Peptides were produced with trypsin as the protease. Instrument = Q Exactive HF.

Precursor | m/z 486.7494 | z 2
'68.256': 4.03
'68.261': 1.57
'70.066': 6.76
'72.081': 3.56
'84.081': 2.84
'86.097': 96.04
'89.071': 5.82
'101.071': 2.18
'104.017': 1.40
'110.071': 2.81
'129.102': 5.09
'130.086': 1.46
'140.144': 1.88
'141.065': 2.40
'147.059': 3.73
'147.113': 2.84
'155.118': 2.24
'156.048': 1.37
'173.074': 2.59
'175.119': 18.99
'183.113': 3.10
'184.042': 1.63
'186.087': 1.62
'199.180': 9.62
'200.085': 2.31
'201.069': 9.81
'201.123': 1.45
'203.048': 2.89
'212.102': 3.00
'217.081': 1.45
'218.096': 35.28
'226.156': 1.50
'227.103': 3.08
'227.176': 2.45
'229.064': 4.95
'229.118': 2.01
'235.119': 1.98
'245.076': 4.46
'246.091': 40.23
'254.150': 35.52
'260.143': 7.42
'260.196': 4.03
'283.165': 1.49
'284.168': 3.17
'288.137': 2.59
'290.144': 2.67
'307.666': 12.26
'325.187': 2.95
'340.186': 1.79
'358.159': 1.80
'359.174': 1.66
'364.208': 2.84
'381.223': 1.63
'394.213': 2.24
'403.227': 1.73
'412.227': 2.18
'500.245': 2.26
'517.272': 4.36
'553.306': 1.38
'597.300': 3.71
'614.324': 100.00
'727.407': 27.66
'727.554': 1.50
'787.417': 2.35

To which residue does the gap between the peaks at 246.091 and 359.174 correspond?
Observed 113.083, residue mass 113.084, matched to leucine or isoleucine (L/I).

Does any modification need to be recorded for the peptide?
Yes, list propionamide on C2.

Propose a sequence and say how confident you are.
AC[Propionamide]LPNLDR
P(correct): 99%

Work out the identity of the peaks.
| m/z | ion |
|---|---|
| 175.119 | y1 |
| 290.144 | y2 |
| 403.227 | y3 |
| 517.272 | y4 |
| 614.324 | y5 |
| 307.666 | y5++ |
| 727.407 | y6 |
| 364.208 | y6++ |
| 246.091 | b2 |
| 359.174 | b3 |
| 500.245 | y4-NH3 |
| 597.300 | y5-NH3 |
| 218.096 | a2 |
| 201.123 | internal LD-CO |
| 212.102 | internal PN |
| 229.118 | internal LD |
| 260.143 | internal C[Propionamide]L-CO |
| 288.137 | internal C[Propionamide]L |
| 325.187 | internal LPN |
| 70.066 | immonium P |
| 86.097 | immonium L/I |

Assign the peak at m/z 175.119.
Ion y1 is the peak at m/z 175.119: the last residue (R), charge 1+.

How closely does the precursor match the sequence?
The calculated m/z comes out at 486.7502, for an error of -1.6 ppm.

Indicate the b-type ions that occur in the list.
b2 and b3.